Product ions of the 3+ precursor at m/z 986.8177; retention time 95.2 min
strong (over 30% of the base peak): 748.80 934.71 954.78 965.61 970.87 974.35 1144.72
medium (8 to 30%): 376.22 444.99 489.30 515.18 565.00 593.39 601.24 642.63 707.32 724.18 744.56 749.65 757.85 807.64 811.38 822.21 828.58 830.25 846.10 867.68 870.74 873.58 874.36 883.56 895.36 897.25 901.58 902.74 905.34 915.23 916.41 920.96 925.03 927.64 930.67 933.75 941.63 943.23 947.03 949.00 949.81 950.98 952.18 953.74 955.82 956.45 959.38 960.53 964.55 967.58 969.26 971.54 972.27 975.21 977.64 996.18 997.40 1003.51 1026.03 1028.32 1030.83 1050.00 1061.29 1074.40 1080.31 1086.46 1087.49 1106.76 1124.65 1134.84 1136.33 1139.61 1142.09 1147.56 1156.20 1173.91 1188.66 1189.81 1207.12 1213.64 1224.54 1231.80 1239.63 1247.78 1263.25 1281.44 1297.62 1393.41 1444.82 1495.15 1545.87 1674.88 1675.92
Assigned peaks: 724.18 y5 | 811.38 y6 | 997.40 y7 | 1224.54 y10 | 1281.44 y11 | 1444.82 y12 | 1545.87 y13 | 1674.88 y14 | 965.61 y17(2+) | 601.24 b4 | 901.58 b6 | 565.00 b8(2+) | 593.39 b9(2+) | 757.85 b12(2+) | 925.03 b16(2+) | 883.56 b6-H2O | 748.80 b12-H2O(2+) | 707.32 b11(2+) or y5-NH3 | 1675.92 y14 isotope
Assignment: (+229.16)-SQVGYHQVGVETYGGGIWSTWFDR
Conf.: almost certain, 99%
Mods: a TMT 6/10/11-plex tag on the N-terminus | Explained intensity: 22% | Cleavages seen: 14 of 23 | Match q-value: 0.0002 | Observed mass: 2957.431 Da

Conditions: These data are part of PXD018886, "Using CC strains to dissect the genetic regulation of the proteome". Species of origin: Mus musculus. Recorded for this sample: material: liver; strain: Collaborative Cross inbred strains (mixed); mixed: 10 Collaborative Cross mice of both sexes plus pooled reference channel. The peptides come from proteins digested with trypsin. Setup: Orbitrap Fusion Lumos, CID. Fragment tolerance: 0.5 m/z.